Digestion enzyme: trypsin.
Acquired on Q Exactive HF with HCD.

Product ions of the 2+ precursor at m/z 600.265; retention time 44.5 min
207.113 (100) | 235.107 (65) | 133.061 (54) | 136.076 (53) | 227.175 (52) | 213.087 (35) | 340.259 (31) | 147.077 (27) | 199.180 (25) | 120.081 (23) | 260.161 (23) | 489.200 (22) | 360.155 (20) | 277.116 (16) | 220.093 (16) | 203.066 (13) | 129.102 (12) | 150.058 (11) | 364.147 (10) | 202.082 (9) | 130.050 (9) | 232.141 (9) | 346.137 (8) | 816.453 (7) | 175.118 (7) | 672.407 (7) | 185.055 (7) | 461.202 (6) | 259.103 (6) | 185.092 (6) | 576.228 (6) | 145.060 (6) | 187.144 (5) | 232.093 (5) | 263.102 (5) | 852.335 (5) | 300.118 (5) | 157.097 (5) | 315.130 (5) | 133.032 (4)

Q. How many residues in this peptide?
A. Residues: 11.

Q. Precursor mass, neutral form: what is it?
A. Take the m/z, subtract 1.00728, multiply what remains by 2, and you get 1198.515 Da.

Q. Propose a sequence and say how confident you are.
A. AYLPDFESGSN
Posterior probability: 99%

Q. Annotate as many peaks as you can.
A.
* 120.081 = F immonium
* 133.061 = y1
* 136.076 = Y immonium
* 145.060 = internal-SG
* 185.092 = internal-PD-CO
* 202.082 = y2-H2O
* 203.066 = y2-NH3
* 207.113 = a2
* 213.087 = internal-PD
* 220.093 = y2
* 232.093 = internal-SGS
* 235.107 = b2
* 259.103 = y3-H2O
* 263.102 = internal-DF
* 277.116 = y3
* 346.137 = y4-H2O
* 360.155 = internal-PDF
* 364.147 = y4
* 489.200 = internal-PDFE
* 576.228 = internal-PDFES
* 852.335 = y8

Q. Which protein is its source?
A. Low-density lipoprotein receptor-related protein 2 (Lrp2, A2ARV4), residues 4120 to 4130.

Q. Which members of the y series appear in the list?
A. y1, y2, y3, y4 and y8.